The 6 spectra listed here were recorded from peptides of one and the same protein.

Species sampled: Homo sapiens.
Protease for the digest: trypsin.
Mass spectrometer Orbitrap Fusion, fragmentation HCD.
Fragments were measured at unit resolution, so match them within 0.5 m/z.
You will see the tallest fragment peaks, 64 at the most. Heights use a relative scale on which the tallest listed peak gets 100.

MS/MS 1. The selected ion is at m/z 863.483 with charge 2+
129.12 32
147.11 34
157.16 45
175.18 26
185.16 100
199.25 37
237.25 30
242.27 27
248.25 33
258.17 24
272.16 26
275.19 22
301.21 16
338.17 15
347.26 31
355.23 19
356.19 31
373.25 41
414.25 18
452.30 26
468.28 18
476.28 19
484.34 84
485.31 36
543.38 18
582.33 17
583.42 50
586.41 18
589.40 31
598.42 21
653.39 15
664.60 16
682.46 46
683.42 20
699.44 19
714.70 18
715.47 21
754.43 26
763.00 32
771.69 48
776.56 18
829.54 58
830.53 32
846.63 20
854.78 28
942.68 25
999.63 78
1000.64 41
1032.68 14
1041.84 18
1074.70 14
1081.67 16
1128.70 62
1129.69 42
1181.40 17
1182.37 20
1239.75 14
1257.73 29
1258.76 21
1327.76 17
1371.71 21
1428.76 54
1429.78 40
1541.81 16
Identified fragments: y1 +K at 147.11 | y2 +T at 248.25 | y3 +V at 347.26 | y4 +H at 484.34 | y5 +V at 583.42 | y6 +V at 682.46 | y7 +F at 829.54 | y8 +L at 942.68 | y9 +G at 999.63 | y10 +E at 1128.70 | y11 +E at 1257.73 | y12 +N at 1371.71 | y13 +G at 1428.76 | y14 +L at 1541.81 | y14 2+ at 771.69 | b2 +IA at 185.16 | b4 +LG at 355.23 | b6 +NE at 598.42 | y1-H2O at 129.12 | y11-H2O at 1239.75 | b5-NH3 at 452.30 | a2 at 157.16 | a7 at 699.44 | prec-H2O 2+ at 854.78 | y4 isotope at 485.31 | y6 isotope at 683.42 | y7 isotope at 830.53 | y9 isotope at 1000.64 | y10 isotope at 1129.69 | y11 isotope at 1258.76 | y13 isotope at 1429.78
Plausible peptides: {"IALGNEEGLFVVHVTK": "confident"}

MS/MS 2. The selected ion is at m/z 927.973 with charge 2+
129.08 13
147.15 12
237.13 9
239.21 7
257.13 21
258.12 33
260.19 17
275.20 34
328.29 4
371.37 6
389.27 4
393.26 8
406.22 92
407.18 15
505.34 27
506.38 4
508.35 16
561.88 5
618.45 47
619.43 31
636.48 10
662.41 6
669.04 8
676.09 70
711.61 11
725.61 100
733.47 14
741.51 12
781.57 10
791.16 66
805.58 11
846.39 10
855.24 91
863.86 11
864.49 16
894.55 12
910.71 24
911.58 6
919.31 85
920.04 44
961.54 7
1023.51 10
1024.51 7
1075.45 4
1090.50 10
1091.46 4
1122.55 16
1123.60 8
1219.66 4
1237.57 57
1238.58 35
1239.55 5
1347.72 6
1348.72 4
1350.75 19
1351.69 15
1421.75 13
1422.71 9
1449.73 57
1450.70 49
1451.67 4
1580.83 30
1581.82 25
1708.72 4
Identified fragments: y1 +K at 147.15 | y2 +Q at 275.20 | y3 +M at 406.22 | y4 +V at 505.34 | y5 +L at 618.45 | y6 +D at 733.47 | y8 +EV at 961.54 | y9 +E at 1090.50 | y11 +KE at 1347.72 | b2 +HV at 237.13 | b3 +R at 393.26 | b4 +D at 508.35 | b5 +K at 636.48 | b7 +EE at 894.55 | b8 +E at 1023.51 | b9 +V at 1122.55 | b9 2+ at 561.88 | b10 +D at 1237.57 | b11 +L at 1350.75 | b11 2+ at 676.09 | b12 +V at 1449.73 | b12 2+ at 725.61 | b13 +M at 1580.83 | b13 2+ at 791.16 | b14 2+ +Q at 855.24 | y1-H2O at 129.08 | y2-H2O at 257.13 | y3-NH3 at 389.27 | a12 at 1421.75 | prec-H2O 2+ at 919.31 | y3 isotope at 407.18 | y4 isotope at 506.38 | b8 isotope at 1024.51 | y9 isotope at 1091.46 | b9 isotope at 1123.60 | b10 isotope at 1238.58 | y11 isotope at 1348.72 | b11 isotope at 1351.69 | b12 isotope at 1450.70 | b13 isotope at 1581.82
Plausible peptides: {"HVRDKEEEVDLVMQK": "confident"}

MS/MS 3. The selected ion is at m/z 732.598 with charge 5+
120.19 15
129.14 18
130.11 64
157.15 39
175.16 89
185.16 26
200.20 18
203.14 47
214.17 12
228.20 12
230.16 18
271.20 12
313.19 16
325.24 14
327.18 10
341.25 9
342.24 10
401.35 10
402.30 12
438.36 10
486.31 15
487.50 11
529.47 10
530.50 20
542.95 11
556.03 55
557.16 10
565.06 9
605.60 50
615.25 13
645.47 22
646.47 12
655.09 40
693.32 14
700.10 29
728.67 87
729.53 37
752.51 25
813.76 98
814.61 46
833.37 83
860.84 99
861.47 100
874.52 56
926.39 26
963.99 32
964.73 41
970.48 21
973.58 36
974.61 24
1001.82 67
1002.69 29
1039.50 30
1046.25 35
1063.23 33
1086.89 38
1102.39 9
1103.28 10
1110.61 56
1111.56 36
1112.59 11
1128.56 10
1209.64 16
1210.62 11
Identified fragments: y1 +R at 175.16 | y3 +II at 401.35 | y4 +E at 530.50 | y5 +D at 645.47 | y7 +TK at 874.52 | y8 +V at 973.58 | y9 +H at 1110.61 | y9 2+ at 556.03 | y10 +V at 1209.64 | y10 2+ at 605.60 | y11 2+ +V at 655.09 | y14 2+ +GLF at 813.76 | y25 3+ at 963.99 | y26 3+ +I at 1001.82 | y27 3+ +I at 1039.50 | y28 3+ +A at 1063.23 | b2 +TT at 203.14 | b4 +QA at 402.30 | b20 2+ at 1046.25 | y1-H2O at 157.15 | y2-NH3 at 271.20 | b2-H2O at 185.16 | b3-H2O at 313.19 | b8-H2O at 752.51 | y29 3+ or b30 3+ at 1086.89 | F immonium at 120.19 | y5 isotope at 646.47 | y8 isotope at 974.61 | y9 isotope at 1111.56 | y10 isotope at 1210.62
Plausible peptides: {"TTQAAAIIDHERIALGNEEGLFVVHVTKDEIIR": "confident"}

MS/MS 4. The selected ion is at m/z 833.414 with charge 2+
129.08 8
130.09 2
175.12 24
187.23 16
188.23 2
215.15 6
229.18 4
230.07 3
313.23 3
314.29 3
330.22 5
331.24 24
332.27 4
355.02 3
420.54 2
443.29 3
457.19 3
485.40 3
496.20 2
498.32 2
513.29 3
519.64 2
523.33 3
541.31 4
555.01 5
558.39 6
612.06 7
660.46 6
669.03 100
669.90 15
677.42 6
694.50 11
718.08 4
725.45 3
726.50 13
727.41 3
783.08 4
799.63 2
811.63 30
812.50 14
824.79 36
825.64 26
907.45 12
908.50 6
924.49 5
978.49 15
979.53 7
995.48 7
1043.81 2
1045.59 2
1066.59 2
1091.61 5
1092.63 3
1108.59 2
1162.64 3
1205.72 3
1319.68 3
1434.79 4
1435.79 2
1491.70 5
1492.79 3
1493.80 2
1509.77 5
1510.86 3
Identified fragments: y1 +R at 175.12 | y2 +R at 331.24 | y5 +AYE at 694.50 | y7 +TE at 924.49 | y8 +A at 995.48 | y8 2+ at 498.32 | y9 +L at 1108.59 | y9 2+ at 555.01 | y10 2+ +N at 612.06 | y11 2+ +N at 669.03 | y12 2+ +D at 726.50 | y13 2+ +L at 783.08 | b2 +TL at 215.15 | b3 +D at 330.22 | b5 +NN at 558.39 | b13 at 1491.70 | y2-H2O at 313.23 | y3-NH3 at 443.29 | y5-NH3 at 677.42 | y7-NH3 at 907.45 | y8-NH3 at 978.49 | y9-NH3 at 1091.61 | y11-NH3 at 1319.68 | b5-NH3 at 541.31 | b7-NH3 at 725.45 | a2 at 187.23 | prec-H2O 2+ at 824.79 | y7-NH3 isotope at 908.50 | y8-NH3 isotope at 979.53 | y9-NH3 isotope at 1092.63 | b13 isotope at 1492.79
Plausible peptides: {"TLDNNLATEAYERR": "confident"}

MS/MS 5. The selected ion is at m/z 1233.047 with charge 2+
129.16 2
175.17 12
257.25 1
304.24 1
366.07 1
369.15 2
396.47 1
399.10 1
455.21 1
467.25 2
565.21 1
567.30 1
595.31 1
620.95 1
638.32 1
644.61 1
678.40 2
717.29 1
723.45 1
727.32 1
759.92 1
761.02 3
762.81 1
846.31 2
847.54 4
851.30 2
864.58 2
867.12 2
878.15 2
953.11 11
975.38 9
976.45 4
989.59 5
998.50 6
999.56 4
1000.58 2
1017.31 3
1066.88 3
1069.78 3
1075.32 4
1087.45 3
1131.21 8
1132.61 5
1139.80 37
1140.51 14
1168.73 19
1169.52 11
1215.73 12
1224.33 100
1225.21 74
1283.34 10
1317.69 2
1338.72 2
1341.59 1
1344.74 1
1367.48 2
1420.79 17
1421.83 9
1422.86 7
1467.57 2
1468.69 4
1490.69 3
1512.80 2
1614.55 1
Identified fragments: y1 +R at 175.17 | y3 +YE at 467.25 | y4 +Q at 595.31 | y6 +KQ at 851.30 | y7 +F at 998.50 | y11 at 1490.69 | y14 2+ +REE at 953.11 | y15 2+ +E at 1017.31 | y18 2+ +SQS at 1168.73 | b7 at 846.31 | b8 +E at 975.38 | b11 +FES at 1338.72 | b12 +E at 1467.57 | prec-H2O 2+ at 1224.33 | b8 isotope at 976.45 | y7 isotope at 999.56
Plausible peptides: {"ESQSEREEFESEFKQQYER": "confident"}

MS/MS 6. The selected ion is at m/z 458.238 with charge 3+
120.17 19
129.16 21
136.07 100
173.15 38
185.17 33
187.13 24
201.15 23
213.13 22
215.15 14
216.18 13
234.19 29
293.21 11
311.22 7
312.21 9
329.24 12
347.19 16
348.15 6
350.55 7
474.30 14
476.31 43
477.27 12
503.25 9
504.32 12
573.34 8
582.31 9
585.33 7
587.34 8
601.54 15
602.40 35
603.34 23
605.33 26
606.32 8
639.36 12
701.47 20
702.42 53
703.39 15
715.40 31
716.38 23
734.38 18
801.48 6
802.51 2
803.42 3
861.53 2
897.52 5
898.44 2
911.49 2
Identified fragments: y2 +SK at 234.19 | y3 +L at 347.19 | y5 +EE at 605.33 | y6 +E at 734.38 | b3 +KSI at 329.24 | b5 +FY at 639.36 | y1-H2O at 129.16 | y5-H2O at 587.34 | b3-NH3 at 312.21 | y4 or b4 at 476.31 | F immonium at 120.17 | Y immonium at 136.07 | y5 isotope at 606.32
Plausible peptides: {"KSIFYEEELSK": "confident"}

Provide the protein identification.
Serine/threonine-protein kinase MRCK alpha (CDC42BPA, Q5VT25).